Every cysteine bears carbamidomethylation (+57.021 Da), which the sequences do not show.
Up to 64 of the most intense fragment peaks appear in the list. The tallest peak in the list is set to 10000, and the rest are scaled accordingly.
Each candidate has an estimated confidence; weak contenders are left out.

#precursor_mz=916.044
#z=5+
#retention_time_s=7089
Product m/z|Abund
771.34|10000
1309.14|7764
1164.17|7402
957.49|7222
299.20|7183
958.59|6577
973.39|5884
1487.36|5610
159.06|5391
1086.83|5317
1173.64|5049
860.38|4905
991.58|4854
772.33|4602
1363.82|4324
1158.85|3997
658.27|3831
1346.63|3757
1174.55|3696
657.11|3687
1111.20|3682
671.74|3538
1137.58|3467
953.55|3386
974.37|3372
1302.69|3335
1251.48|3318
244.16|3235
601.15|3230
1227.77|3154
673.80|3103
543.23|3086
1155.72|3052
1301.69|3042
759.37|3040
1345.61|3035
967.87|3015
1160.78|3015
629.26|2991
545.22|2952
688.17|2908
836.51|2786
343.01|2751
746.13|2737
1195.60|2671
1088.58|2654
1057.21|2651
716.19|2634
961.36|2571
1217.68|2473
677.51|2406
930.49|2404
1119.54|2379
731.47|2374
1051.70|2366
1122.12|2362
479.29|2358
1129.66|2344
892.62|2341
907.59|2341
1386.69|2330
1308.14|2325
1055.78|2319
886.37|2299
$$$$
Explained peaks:
  759.37 y6
  860.38 y7
  973.39 y8
  1173.64 y10
  1301.69 y11
  1308.14 y22(2+)
  299.20 b3
  543.23 b5
  771.34 b7
  957.49 b8
  479.29 b8(2+)
  1088.58 b9
  545.22 b9(2+)
  1217.68 b10
  1345.61 b12
  673.80 b12(2+)
  159.06 Imm-W
  772.33 b7 isotope
  974.37 y8 isotope
  1174.55 y10 isotope
Peptide candidates:
* RAAPFNNWMEGAMEDLQDMFIVHSIEEIQSLITAHEQFK (99%)
PTMs: none | Molecular formula: C203H307N53O62S3 | Calculated monoisotopic mass: 4575.1661 Da | Share of listed intensity explained: 36% | Backbone bonds with an ion: 13 of 38 | Taxon: Homo sapiens | Neutral mass: 4575.184 Da | Order not shown by the fragments: R1-A3, P4-F5, G11-A12, M13-Q17, D18-I28, S30-L31, A34-K39

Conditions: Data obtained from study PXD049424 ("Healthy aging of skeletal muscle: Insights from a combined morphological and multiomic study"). The sample derives from Homo sapiens. Recorded for this sample: material: skeletal muscle biopsy; clinical group: healthy (no neuromuscular disorder); extract: whole tissue protein lysate, tryptic digest. The enzyme used for digestion was trypsin. Tandem mass spectra were obtained on Orbitrap Fusion Lumos by means of HCD fragmentation. Low-resolution MS/MS; allow 0.5 m/z on fragment masses.